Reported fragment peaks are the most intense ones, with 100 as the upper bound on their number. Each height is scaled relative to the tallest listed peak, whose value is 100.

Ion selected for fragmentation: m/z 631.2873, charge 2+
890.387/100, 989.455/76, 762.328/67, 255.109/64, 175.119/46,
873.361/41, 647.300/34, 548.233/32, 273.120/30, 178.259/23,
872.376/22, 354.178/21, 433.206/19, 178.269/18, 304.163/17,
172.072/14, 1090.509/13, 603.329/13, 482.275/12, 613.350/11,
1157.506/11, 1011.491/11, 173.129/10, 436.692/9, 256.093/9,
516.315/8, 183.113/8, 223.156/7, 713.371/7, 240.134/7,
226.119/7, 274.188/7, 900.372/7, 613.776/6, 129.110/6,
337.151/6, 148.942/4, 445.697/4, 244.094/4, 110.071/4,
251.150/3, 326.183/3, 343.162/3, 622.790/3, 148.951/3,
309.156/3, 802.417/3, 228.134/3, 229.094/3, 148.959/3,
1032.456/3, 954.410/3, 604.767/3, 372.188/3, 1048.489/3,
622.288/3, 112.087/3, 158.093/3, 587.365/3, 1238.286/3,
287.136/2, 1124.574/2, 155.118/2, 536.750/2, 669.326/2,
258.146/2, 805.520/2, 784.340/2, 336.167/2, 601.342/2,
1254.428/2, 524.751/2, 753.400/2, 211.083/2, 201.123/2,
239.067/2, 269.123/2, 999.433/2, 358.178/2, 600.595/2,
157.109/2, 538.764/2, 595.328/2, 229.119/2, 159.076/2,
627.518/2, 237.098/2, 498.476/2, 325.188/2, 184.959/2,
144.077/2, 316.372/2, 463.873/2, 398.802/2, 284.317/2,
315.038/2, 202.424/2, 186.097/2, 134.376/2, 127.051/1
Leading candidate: NGTVQDVDEER
Confidence: near certain
Alternatives: none close
Formula: C49H80N16O23 | Calculated monoisotopic mass: 1260.5582 Da | Bonds covered: 9 of 10 | Protein match: Transcription termination/antitermination protein NusG (nusG, Q2K9M9) | Species: Rhizobium etli | Neutral mass: 1260.560 Da | Cleavage: one end was not made by the enzyme
Assignments: 890.39 -> y7; 989.46 -> y8; 762.33 -> y6; 255.11 -> b3-H2O; 175.12 -> y1; 873.36 -> y7-NH3; 647.30 -> y5; 548.23 -> y4; 273.12 -> b3; 872.38 -> y7-H2O; 354.18 -> b4-H2O; 433.21 -> y3; 304.16 -> y2; 172.07 -> b2; 1090.51 -> y9; 173.13 -> internal-TV-CO; 436.69 -> y7-H2O(2+); 256.09 -> b3-NH3; 183.11 -> internal-TV-H2O; 240.13 -> internal-GTV-H2O; 445.70 -> y7(2+); 244.09 -> internal-QD; 343.16 -> internal-VQD; 622.79 -> p-H2O(2+)+i; 228.13 -> internal-VQ; 372.19 -> b4; 622.29 -> p-H2O(2+); 112.09 -> Imm-R-NH3; 158.09 -> y1-NH3; 287.14 -> y2-NH3; 536.75 -> y9-H2O(2+); 258.15 -> internal-GTV; 201.12 -> internal-TV; 157.11 -> y1-H2O; 159.08 -> internal-GT; 144.08 -> a2

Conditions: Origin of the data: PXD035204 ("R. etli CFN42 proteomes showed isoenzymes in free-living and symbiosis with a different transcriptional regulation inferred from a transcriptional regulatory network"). The material is from Rhizobium etli CFN 42. Recorded for this sample: strain: CFN42; material: free-living cells; setting: free-living culture; time: 6 h growth; medium: minimal medium with ammonium chloride and succinate. Protease used: trypsin. How were the spectra acquired? On LTQ, using HCD.